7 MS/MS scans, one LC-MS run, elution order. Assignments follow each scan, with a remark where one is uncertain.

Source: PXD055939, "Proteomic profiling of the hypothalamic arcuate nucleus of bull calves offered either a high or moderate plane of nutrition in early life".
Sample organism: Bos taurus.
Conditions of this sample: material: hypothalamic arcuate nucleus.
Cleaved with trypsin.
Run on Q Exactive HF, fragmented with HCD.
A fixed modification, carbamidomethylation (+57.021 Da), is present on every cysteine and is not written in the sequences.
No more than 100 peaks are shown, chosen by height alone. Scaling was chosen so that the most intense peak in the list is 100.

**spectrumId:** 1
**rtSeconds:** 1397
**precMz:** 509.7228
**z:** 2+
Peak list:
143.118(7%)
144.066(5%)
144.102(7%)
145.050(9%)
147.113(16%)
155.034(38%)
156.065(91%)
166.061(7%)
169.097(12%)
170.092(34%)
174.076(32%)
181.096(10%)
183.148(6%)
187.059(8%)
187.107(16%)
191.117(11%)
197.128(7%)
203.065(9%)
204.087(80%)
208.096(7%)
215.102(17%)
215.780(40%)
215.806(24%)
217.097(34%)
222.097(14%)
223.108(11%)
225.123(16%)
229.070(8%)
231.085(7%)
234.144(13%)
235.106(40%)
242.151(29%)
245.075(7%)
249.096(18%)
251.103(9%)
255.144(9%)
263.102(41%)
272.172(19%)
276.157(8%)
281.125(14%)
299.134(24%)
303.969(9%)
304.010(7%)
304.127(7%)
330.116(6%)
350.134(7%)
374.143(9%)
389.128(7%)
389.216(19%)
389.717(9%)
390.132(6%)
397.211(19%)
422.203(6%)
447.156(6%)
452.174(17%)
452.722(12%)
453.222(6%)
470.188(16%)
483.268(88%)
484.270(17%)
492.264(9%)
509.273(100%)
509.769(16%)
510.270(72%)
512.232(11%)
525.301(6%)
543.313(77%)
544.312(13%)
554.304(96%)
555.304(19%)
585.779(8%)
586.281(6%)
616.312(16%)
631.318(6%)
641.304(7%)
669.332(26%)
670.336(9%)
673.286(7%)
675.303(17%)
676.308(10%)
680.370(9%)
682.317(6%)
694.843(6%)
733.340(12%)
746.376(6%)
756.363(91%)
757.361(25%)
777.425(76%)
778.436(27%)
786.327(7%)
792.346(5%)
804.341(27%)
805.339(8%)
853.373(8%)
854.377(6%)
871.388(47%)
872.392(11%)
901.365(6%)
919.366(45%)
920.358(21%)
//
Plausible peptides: {"VDEYDYSK": "90%"}
Calculated mass: 1017.4291 Da
Precursor mass error: +1.9 ppm
Residues whose order the peaks leave open: none
Labelled peaks:
ion	m/z
y1	147.113
a2	187.107
b2	215.102
y2	234.144
y3	397.211
y4	512.232
y5	675.303
y5+i	676.308
y6-H2O	786.327
y6	804.341
y6+i	805.339
y7-H2O	901.365
y7	919.366

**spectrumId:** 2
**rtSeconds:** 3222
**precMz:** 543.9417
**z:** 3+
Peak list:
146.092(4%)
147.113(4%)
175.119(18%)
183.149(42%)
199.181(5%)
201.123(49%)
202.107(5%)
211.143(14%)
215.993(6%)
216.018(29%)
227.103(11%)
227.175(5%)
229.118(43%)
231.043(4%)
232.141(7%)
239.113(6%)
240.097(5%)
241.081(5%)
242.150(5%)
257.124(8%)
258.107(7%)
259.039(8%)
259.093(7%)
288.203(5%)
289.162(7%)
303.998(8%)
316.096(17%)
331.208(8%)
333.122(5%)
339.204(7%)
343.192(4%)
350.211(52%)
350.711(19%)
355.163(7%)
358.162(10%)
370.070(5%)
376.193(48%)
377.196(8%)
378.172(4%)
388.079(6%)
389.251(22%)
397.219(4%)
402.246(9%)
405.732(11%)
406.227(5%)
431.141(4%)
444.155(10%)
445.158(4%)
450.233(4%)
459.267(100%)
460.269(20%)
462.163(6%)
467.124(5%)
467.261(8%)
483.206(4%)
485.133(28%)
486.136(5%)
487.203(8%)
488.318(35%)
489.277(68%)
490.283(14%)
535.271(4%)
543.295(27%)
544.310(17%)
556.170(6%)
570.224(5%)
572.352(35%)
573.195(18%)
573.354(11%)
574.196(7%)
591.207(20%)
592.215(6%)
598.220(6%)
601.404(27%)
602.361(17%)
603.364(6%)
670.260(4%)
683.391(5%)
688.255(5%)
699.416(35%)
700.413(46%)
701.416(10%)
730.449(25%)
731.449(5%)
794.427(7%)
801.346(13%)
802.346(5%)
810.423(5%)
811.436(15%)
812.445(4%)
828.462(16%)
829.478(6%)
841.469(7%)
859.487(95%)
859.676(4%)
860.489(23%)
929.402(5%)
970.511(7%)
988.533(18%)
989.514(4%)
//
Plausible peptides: {"EGM(ox)QEPIQQLGAVGR selected as M+1": "99%"}
Calculated mass: 1627.7988 Da
Species: Bos taurus
Residues whose order the peaks leave open: E1-Q4
Labelled peaks:
ion	m/z
y1	175.119
y2	232.141
internal LGA	242.150
b3-H2O	316.096
y3	331.208
internal GM(ox)Q	333.122
internal PIQ	339.204
internal QEP	355.163
y4	402.246
y8-NH3(2+)	406.227
b4-H2O	444.155
b4-H2O+i	445.158
y5	459.267
y5+i	460.269
b4	462.163
internal PIQQ	467.261
y6	572.352
b5-H2O	573.195
y6+i	573.354
b5-H2O+i	574.196
b5	591.207
b5+i	592.215
b6-H2O	670.260
y7-NH3	683.391
b6	688.255
y7	700.413
y7+i	701.416
b7	801.346
b7+i	802.346
y8-NH3	811.436
y8-NH3+i	812.445
y8	828.462
b8	929.402

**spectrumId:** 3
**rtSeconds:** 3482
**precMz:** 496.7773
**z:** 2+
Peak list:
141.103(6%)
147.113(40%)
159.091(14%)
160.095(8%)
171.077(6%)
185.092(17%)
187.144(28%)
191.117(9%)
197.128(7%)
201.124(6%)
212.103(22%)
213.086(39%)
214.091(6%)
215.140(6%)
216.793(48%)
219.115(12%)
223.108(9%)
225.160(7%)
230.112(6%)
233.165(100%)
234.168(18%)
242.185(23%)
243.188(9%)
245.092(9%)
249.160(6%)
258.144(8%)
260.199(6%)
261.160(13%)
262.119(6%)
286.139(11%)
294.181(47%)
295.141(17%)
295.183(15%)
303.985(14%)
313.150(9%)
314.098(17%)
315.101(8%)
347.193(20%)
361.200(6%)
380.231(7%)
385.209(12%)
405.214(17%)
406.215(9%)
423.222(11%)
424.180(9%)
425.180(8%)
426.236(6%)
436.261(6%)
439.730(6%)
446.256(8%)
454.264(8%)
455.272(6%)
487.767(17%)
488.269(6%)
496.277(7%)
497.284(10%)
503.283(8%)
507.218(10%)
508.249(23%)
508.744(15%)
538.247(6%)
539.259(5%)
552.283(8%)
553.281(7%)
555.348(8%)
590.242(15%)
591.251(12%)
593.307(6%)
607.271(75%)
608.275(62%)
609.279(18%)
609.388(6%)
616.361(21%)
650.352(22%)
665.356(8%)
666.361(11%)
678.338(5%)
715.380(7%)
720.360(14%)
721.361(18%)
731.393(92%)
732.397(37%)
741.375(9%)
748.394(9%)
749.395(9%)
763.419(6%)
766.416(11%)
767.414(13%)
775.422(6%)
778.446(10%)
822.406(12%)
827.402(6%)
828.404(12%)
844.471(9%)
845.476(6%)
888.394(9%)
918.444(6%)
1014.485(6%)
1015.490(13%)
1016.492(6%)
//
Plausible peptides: {"FLVIEENK selected as M+1": "55%", "TQLVEQFK": "10%"}
The fragments do not clearly separate these candidates.
Labelled peaks under the best match:
ion	m/z
y1	147.113
a2	233.165
a2+i	234.168
b2	261.160
prec-NH3(2+)	487.767
prec-NH3(2+)+i	488.269
prec(2+)	496.277
b6	731.393
b6+i	732.397
b7-NH3	828.404
y7	844.471
y7+i	845.476

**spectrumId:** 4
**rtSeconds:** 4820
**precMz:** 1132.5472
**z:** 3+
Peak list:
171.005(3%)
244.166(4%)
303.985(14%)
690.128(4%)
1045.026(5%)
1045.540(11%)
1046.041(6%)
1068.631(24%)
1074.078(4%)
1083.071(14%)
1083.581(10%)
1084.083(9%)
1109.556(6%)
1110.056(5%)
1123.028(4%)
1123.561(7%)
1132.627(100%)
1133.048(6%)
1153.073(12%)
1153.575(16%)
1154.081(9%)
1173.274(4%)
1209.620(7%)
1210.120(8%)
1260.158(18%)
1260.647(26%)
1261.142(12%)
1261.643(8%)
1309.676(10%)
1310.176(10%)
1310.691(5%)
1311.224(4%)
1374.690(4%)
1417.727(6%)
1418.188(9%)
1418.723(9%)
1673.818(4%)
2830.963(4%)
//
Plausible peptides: {"SDTEQSEVTLSEPSILSSTSQFQAEPVEGRR selected as M+1": "60%"}
Labelled peaks:
ion	m/z
y19(2+)	1045.026
y20(2+)	1109.556
y20(2+)+i	1110.056
y21(2+)	1153.073
y21(2+)+i	1153.575
y21(2+)+2i	1154.081
y22(2+)	1209.620
y22(2+)+i	1210.120
y23(2+)	1260.158
y24(2+)	1309.676
y24(2+)+i	1310.176
y26(2+)	1417.727

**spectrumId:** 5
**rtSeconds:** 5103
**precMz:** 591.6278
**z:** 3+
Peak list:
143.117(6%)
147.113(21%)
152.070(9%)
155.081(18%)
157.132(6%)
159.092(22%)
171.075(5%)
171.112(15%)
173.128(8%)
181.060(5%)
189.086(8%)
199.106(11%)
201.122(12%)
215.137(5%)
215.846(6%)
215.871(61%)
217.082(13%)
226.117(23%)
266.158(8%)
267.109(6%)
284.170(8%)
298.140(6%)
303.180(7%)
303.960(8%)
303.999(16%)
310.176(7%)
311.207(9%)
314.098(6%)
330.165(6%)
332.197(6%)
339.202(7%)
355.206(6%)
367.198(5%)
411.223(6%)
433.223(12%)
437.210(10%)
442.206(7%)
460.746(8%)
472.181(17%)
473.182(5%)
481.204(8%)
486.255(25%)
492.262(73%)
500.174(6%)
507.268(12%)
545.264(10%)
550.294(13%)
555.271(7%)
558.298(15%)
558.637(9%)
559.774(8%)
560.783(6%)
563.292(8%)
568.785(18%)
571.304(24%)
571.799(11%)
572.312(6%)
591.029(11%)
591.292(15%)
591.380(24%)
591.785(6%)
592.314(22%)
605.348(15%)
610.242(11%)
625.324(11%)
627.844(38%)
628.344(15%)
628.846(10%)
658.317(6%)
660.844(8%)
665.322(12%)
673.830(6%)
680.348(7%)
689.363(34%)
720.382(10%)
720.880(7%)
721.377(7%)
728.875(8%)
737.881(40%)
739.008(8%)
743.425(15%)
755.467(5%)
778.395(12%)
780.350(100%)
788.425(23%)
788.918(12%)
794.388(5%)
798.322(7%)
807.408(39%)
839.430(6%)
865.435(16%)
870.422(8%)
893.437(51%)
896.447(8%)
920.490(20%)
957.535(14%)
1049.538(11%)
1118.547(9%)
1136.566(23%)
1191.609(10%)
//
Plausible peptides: {"ESDWLQFRDLATYK selected as M+1": "90%"}
Calculated mass: 1770.8577 Da
Species: Bos taurus
Residues whose order the peaks leave open: E1-S2, D3-W4, Q6-A11
Labelled peaks:
ion	m/z
y1	147.113
imm W	159.092
a2	189.086
b2	217.082
y2	310.176
b3-H2O	314.098
y3	411.223
b4-H2O	500.174
y9(2+)	571.304
prec(3+)	591.292
y10(2+)	627.844
y10(2+)+i	628.344
y10(2+)+2i	628.846
y12(2+)	778.395

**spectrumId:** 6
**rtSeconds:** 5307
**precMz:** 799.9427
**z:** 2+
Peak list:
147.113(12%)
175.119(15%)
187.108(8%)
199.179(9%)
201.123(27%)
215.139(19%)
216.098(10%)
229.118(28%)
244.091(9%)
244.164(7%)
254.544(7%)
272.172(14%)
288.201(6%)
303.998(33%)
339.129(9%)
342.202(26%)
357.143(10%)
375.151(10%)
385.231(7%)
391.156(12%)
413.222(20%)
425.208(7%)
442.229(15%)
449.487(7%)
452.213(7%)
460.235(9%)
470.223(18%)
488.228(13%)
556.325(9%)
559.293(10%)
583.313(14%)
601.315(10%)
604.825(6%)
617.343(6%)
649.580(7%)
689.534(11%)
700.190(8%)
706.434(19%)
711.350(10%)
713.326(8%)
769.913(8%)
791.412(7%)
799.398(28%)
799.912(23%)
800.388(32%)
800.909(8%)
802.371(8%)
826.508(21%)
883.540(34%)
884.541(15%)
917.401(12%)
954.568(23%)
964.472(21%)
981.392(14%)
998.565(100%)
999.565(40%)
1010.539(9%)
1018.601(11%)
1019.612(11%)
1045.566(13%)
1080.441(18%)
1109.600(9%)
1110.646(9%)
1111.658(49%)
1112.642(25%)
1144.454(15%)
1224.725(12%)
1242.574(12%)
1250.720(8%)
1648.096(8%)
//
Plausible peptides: {"SN(deam)ATLLDGPSGALLLR": "85%"}
Calculated mass: 1597.8675 Da
Precursor mass error: +2.1 ppm
Species: Bos taurus
Residues whose order the peaks leave open: S1-T4, P9-L14
Labelled peaks:
ion	m/z
y1	175.119
internal SGA	216.098
y2	288.201
internal LLD	342.202
b4-H2O	357.143
b4	375.151
b5-H2O	470.223
b5	488.228
y11(2+)	556.325
b6-H2O	583.313
b6	601.315
prec-NH3(2+)	791.412
y8	826.508
y9	883.540
y9+i	884.541
y10	998.565
y10+i	999.565
y11	1111.658
y12	1224.725

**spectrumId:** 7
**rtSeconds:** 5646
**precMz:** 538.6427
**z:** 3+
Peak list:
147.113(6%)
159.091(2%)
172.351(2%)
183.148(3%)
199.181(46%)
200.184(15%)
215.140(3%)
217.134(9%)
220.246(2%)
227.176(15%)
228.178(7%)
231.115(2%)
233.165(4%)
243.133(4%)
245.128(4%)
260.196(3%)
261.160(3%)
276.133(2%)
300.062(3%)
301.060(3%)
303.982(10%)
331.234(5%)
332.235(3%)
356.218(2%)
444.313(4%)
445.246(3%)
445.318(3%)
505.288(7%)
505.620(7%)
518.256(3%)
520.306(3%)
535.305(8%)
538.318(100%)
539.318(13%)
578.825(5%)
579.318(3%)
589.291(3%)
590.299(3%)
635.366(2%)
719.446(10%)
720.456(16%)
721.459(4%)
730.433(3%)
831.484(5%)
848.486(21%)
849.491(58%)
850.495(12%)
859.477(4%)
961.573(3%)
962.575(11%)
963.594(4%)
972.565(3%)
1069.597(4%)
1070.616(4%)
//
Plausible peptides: {"VPFLSPLEGHIYLK selected as M+1": "90%"}
Calculated mass: 1611.9025 Da
Species: Bos taurus
Residues whose order the peaks leave open: P2-F3, G9-Y12
Labelled peaks:
ion	m/z
y1	147.113
y2	260.196
y13(3+)	505.288
y13(3+)+i	505.620
y9(2+)	535.305
y10(2+)	578.825
y11(2+)	635.366
y6	730.433
y7	859.477
y8	972.565
y9	1069.597